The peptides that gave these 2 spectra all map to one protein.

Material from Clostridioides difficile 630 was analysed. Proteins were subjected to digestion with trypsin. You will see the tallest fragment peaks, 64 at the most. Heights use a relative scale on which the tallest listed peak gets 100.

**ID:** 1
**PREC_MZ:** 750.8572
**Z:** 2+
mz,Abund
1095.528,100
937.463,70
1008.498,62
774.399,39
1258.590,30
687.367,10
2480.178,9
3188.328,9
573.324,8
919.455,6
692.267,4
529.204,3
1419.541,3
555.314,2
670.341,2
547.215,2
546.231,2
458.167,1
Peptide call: GANYSAYSNPTIDK - 99%
Ions assigned: b6-H2O = 546.231, b6-NH3 = 547.215, y5-H2O = 555.314, y5 = 573.324, y6-NH3 = 670.341, y6 = 687.367, y7 = 774.399, y8-H2O = 919.455, y8 = 937.463, y9 = 1008.498, y10 = 1095.528, y11 = 1258.590

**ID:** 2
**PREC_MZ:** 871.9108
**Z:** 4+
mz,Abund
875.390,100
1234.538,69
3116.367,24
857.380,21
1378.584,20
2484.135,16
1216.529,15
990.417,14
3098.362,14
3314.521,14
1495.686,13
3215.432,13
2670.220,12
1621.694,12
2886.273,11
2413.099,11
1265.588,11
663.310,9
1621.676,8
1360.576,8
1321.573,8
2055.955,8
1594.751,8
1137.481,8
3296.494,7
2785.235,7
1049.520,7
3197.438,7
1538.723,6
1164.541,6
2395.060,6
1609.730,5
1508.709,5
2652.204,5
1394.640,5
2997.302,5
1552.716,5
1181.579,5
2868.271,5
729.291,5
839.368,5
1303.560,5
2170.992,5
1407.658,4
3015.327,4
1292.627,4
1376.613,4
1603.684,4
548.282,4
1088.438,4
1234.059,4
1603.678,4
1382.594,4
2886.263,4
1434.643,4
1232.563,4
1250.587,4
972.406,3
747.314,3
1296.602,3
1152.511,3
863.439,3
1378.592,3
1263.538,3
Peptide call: AVVVTETDWANQDAHLIGWGSPFDPDDHTYK - 99%
Ions assigned: y4 = 548.282, y5 = 663.310, y7-H2O = 857.380, y7 = 875.390, y8-H2O = 972.406, y8 = 990.417, y9 = 1137.481, y10-H2O = 1216.529, y22-NH3^2 = 1234.059, y10 = 1234.538, y11-H2O = 1303.560, y11 = 1321.573, y12-H2O = 1360.576, y12 = 1378.592, y25-H2O^2 = 1434.643, y14-H2O = 1603.684, y14 = 1621.694, y18 = 2055.955, y19 = 2170.992, y21-H2O = 2395.060, y21 = 2413.099, y22 = 2484.135, y23-H2O = 2652.204, y23 = 2670.220, y24 = 2785.235, y25-H2O = 2868.271, y25 = 2886.273, y26-H2O = 2997.302, y26 = 3015.327, y27-H2O = 3098.362, y27 = 3116.367, y28-H2O = 3197.438, y28 = 3215.432, y29-H2O = 3296.494, y29 = 3314.521

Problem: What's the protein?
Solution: ABC-type transport system, oligopeptide-family extracellular solute-binding protein (oppA, Q18A51).

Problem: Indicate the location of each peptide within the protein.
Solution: AVVVTETDWANQDAHLIGWGSPFDPDDHTYK (399-429), GANYSAYSNPTIDK (436-449).

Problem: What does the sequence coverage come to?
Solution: Sequence coverage is 9% (45 of 522 residues).